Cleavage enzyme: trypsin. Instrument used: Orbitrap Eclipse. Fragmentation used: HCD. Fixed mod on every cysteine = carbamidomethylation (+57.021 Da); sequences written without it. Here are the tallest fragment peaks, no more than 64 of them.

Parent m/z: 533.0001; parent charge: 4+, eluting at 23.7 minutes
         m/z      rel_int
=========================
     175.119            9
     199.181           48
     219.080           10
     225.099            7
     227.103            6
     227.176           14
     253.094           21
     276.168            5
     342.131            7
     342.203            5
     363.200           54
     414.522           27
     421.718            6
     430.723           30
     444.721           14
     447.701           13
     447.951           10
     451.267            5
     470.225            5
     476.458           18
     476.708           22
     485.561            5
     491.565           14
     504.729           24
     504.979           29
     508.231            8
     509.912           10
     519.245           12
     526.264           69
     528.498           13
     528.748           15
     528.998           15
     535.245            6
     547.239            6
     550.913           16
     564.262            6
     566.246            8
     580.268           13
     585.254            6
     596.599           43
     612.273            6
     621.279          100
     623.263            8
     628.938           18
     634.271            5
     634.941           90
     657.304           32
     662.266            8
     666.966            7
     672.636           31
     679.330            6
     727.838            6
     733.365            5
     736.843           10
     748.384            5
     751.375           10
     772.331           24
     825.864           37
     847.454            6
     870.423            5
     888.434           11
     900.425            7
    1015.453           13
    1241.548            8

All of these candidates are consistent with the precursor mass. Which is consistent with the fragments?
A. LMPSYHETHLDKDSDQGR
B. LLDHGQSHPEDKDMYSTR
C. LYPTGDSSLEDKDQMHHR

Result: B, LLDHGQSHPEDKDMYSTR. b and y ions matched in the spectrum: 3 for A, 26 for B and 3 for C.

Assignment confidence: 99%
Marked peaks:
621.279,y10++
634.941,y16+++
526.264,y4
363.200,y3
199.181,a2
596.599,y15+++
825.864,y14++
657.304,y5
672.636,y17+++
504.979,y17++++ iso1
414.522,y10+++
504.729,y17++++
772.331,y6
476.708,y16++++ iso1
253.094,int(DH)
476.458,y16++++
550.913,y14+++
528.748,p-NH3++++
528.998,p-NH3++++ iso1
491.565,b13+++
227.176,b2
444.721,b8++
447.701,y15++++
528.498,p-H2O++++
1015.453,y8
888.434,b8
751.375,b7
447.951,y15++++ iso1
736.843,b13++
175.119,y1
1241.548,y10
508.231,y8++
900.425,y7
342.131,int(PED)
225.099,int(SH)
679.330,b12++
727.838,b13-H2O++
585.254,int(PEDKD)
227.103,int(PE)
535.245,b14+++
612.273,y10-H2O++
870.423,b8-H2O
276.168,y2
342.203,b3
470.225,int(PEDK)
733.365,b7-H2O